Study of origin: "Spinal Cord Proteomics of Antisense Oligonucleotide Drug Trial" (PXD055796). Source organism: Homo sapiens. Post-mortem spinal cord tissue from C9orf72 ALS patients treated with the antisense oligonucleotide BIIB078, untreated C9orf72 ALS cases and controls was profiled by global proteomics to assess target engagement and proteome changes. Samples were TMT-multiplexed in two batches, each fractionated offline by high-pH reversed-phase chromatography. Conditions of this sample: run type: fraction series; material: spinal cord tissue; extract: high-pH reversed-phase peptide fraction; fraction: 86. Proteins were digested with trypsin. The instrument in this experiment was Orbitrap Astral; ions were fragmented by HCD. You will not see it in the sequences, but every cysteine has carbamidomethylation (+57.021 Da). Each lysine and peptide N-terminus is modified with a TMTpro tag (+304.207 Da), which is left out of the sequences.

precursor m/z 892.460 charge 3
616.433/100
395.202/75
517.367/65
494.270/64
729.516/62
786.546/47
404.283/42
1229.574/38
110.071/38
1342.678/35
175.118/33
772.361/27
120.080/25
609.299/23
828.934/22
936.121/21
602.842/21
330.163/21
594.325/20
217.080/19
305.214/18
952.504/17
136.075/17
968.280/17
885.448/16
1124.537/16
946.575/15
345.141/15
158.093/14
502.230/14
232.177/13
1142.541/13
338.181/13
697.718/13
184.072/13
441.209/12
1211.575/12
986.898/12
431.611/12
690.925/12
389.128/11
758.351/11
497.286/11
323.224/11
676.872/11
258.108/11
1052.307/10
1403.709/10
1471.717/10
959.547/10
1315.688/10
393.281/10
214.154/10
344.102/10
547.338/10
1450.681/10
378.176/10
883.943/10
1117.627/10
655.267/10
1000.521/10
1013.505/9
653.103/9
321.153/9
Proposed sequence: VLVIGCGNSELSEQLYDVGYR
Match confidence: secure, 99%
Also possible: none found
Modifications: only the fixed ones; Chemical formula: C111[13C]7H188N28[15N]2O38S; Matched intensity: 66%; Bond coverage: 19 of 20; Taxon: Homo sapiens; Measured neutral mass: 2674.358 Da; Stretches of unproven order: G7-N8
Matched peaks: 136.075 imm Y, 158.093 y1-NH3, 175.118 y1, 217.080 SE internal, 258.108 EQ internal, 305.214 tag ion, 321.153 y2-NH3, 330.163 SEL internal, 338.181 y2, 345.141 SEQ internal, 378.176 y3-NH3, 395.202 y3, 404.283 b1, 494.270 y4, 517.367 b2, 609.299 y5, 616.433 b3, 729.516 b4, 772.361 y6, 786.546 b5, 885.448 y7, 946.575 b6, 1013.505 y8, 1117.627 b8, 1124.537 y9-H2O, 1142.541 y9, 1211.575 y10-H2O, 1229.574 y10, 1315.688 b10-H2O, 1342.678 y11, 1471.717 y12